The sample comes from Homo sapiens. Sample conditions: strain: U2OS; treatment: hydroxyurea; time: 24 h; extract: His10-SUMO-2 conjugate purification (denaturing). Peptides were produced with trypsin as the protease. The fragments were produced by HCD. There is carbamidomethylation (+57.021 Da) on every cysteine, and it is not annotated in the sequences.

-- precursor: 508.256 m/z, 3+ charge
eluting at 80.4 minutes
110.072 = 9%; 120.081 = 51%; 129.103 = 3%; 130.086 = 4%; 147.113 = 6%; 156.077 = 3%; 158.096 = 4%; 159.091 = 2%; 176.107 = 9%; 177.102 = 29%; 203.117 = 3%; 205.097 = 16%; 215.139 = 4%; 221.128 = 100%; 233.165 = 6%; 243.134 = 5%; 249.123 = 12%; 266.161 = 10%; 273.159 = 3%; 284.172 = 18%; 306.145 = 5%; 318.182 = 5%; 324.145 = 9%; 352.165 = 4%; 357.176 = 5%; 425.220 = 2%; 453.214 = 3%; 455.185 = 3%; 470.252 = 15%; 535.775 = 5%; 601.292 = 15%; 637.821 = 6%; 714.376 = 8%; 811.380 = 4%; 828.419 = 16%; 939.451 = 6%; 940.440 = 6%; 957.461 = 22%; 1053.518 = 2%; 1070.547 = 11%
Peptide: TFGFIENLMWHK
ID confidence: confident, 99%
Mods: none
Monoisotopic mass: 1521.7439 Da
Share of listed intensity explained: 93%
Bond coverage: 10 of 11
Protein match: Zinc finger protein 865 (ZNF865, P0CJ78)
Residues: 705-716
Protein's organism: Homo sapiens
Neutral mass: 1521.746 Da
Labelled peaks:
110.072: immonium H
120.081: immonium F
129.103: y1-H2O
130.086: y1-NH3
147.113: y1
159.091: immonium W
177.102: internal-FG-CO
205.097: internal-FG
215.139: internal-IE-CO
221.128: a2
243.134: internal-IE
249.123: b2
266.161: y2-H2O
284.172: y2
306.145: b3
318.182: internal-GFI
324.145: internal-WH
352.165: internal-FGF
357.176: internal-IEN
425.220: a4
453.214: b4
455.185: internal-MWH
470.252: y3
535.775: y8++
601.292: y4
637.821: y10++
714.376: y5
828.419: y6
939.451: y7-H2O
940.440: y7-NH3
957.461: y7
1070.547: y8